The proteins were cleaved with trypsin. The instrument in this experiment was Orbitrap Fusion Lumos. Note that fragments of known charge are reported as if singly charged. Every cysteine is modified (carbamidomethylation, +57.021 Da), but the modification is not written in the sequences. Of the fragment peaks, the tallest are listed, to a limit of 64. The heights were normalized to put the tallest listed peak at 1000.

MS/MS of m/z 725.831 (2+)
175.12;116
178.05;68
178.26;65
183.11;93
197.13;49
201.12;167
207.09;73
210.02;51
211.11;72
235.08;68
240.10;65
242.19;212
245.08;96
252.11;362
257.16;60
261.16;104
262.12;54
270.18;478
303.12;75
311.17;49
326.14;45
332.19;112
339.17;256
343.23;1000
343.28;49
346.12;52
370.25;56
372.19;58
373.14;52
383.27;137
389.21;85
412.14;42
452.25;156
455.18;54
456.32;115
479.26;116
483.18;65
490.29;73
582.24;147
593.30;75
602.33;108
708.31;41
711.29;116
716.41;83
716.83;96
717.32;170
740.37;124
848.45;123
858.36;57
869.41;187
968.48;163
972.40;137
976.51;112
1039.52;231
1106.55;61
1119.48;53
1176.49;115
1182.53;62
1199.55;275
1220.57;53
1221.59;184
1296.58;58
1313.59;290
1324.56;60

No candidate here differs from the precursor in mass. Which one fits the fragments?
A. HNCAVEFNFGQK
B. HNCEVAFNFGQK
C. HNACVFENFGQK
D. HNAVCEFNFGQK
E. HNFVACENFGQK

HNCAVEFNFGQK, labeled A.

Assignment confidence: 99%
Annotated peaks: b2-NH3 (235.08), b2 (252.11), y2-H2O (257.16), y3 (332.19), internal NCA (346.12), b3 (412.14), a4 (455.18), y4 (479.26), b4 (483.18), b5 (582.24), y5 (593.30), b6 (711.29), p-H2O 2+ (716.83), p-NH3 2+ (717.32), y6 (740.37), b7 (858.36), y7 (869.41), y8 (968.48), b8 (972.40), y9 (1039.52), b9 (1119.48), b10 (1176.49), y10-NH3 (1182.53), y10 (1199.55), y11-NH3 (1296.58), y11 (1313.59)